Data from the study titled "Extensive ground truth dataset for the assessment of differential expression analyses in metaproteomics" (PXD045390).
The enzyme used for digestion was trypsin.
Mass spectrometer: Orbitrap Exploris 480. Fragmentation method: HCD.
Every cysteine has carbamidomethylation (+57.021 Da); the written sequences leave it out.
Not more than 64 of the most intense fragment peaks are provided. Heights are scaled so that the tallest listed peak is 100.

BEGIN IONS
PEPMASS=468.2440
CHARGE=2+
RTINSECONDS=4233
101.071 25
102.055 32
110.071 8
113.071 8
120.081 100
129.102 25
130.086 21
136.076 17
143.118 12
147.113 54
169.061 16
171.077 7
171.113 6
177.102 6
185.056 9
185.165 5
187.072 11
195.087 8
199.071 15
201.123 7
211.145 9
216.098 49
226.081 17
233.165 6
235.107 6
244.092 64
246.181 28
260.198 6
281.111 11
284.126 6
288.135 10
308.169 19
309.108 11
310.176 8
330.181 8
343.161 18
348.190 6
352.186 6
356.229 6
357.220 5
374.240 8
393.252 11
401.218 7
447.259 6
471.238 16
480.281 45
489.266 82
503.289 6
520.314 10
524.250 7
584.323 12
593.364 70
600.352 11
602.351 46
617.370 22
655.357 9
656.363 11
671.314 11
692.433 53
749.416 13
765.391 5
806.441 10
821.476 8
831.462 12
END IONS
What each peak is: y1 (147.11) | y2 (246.18) | y3 (374.24) | y4 (489.27) | y5 (602.35) | y6 (749.42) | y7 (806.44) | b2 (187.07) | y1-H2O (129.10) | y1-NH3 (130.09) | y3-H2O (356.23) | b2-H2O (169.06) | a1 (102.06) | int(DQV) (343.16) | imm Q (101.07) | imm F (120.08)
Match: EGFLDQVK (prob. 0.99)
Elemental formula: C42H66N10O14 | Monoisotopic mass: 934.4760 Da | Precursor error: -2.7 ppm | Bond coverage: 7 of 7 | Precursor neutral mass: 934.473 Da
Likely co-fragmented peptide: GHLYIAQPPLYK (3+, m/z 467.26): b2 (195.09) | b3 (308.17) | y2 (310.18) | b4 (471.24) | y4 (520.31) | b5 (584.32) | y5 (617.37) | b6 (655.36)